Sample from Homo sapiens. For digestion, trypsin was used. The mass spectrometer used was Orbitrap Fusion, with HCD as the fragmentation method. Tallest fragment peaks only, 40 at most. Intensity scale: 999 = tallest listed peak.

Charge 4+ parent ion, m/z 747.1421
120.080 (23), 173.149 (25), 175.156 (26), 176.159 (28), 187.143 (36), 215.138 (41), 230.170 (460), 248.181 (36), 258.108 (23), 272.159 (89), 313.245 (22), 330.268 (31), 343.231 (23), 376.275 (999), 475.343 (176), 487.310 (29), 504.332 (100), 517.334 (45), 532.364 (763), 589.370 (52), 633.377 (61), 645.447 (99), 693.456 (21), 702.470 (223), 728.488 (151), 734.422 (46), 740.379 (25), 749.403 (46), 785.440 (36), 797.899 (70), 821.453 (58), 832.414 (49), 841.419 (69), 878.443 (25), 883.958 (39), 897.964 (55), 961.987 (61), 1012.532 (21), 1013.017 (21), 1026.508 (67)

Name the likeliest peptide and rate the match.
[+229.1629]-FLGSDEEDK[+229.1629]DSLQELSTEQK[+229.1629]
Chance of being right: 0.99

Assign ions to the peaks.
376.28  y1
230.17  tag ion
504.33  y2
797.90  b10^2+
841.42  b11^2+
1026.51  b14^2+
633.38  y3
961.99  b13^2+
821.45  y5
897.96  b12^2+
832.41  b11-H2O^2+
749.40  b5
734.42  y4
487.31  y2-NH3
878.44  b6
258.11  int QE
120.08  imm. F